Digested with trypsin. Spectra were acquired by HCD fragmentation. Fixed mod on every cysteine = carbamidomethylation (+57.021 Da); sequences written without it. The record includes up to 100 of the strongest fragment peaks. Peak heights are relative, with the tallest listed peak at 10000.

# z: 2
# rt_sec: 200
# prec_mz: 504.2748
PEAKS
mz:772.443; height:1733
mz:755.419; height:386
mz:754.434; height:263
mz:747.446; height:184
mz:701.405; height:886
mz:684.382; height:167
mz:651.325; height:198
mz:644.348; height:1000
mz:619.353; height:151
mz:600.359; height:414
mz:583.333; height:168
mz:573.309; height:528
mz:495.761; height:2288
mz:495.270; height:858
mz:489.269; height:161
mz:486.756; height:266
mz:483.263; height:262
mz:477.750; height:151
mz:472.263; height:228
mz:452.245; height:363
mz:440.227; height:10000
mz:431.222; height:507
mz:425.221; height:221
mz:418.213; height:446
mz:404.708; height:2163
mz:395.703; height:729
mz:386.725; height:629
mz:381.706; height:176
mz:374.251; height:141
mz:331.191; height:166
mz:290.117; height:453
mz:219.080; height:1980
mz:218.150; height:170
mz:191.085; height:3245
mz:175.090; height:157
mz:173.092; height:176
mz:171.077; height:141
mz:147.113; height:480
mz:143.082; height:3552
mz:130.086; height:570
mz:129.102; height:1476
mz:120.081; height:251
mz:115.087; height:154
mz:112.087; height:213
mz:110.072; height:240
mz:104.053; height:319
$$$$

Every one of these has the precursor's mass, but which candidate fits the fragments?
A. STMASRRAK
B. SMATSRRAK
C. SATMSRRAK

B

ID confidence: very high
Annotation: 104.053 imm(M), 112.087 imm(R-NH3), 129.102 y1-H2O, 130.086 y1-NH3, 147.113 y1, 191.085 a2, 218.150 y2, 219.080 b2, 290.117 b3, 374.251 y3, 386.725 y7-NH3(2+), 395.703 b7(2+), 431.222 b8(2+), 452.245 y8-NH3(2+), 495.270 precursor-H2O(2+), 495.761 precursor-NH3(2+), 600.359 y5-NH3, 701.405 y6-NH3, 772.443 y7-NH3